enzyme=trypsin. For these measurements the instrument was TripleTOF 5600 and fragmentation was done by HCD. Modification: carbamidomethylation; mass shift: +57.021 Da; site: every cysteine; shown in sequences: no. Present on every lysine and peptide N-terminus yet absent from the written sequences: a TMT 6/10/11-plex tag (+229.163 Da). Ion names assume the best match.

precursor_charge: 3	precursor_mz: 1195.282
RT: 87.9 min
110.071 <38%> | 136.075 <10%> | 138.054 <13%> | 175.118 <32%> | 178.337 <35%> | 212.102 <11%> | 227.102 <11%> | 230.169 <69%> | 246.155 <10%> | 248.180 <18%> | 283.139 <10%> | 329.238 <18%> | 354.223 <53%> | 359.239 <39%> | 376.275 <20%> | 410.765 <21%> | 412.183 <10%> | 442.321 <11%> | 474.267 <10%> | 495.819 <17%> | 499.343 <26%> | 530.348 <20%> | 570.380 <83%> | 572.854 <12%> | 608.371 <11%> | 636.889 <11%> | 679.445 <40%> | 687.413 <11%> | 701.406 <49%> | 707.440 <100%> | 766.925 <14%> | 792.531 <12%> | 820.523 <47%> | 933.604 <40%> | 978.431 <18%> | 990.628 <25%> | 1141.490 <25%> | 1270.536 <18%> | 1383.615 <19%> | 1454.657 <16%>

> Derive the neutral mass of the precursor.
Subtract 1.00728 from the m/z and multiply the result by 3: 3582.824 Da.

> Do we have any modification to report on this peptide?
Modifications to report: none.

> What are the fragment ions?
110.07 is imm H, 136.08 is imm Y, 175.12 is y1, 212.10 is internal GPG, 230.17 is tag ion, 246.16 is y2, 283.14 is internal GPGA, 329.24 is b1, 354.22 is b5(2+), 359.24 is y3, 410.77 is b6(2+), 412.18 is internal PGAGE, 442.32 is b2, 474.27 is y4, 495.82 is b8(2+), 499.34 is b3, 570.38 is b4, 572.85 is b10(2+), 608.37 is b11(2+), 636.89 is b12(2+), 679.45 is a5, 701.41 is b13(2+), 707.44 is b5, 766.93 is b14(2+), 792.53 is a6, 820.52 is b6, 933.60 is b7, 978.43 is y9, 990.63 is b8, 1141.49 is y10, 1270.54 is y11, 1383.62 is y12, 1454.66 is y13

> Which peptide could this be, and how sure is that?
VLGAHILGPGAGEMVNEAALALEYGASCEDIAR, 0.90

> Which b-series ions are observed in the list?
b1, b2, b3, b4, b5, b6, b7, b8, b10, b11, b12, b13 and b14.

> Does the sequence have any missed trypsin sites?
No, none.

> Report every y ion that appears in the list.
y1, y2, y3, y4, y9, y10, y11, y12 and y13.

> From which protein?
Dihydrolipoyl dehydrogenase, mitochondrial (DLD, P09622), residues 450 to 482.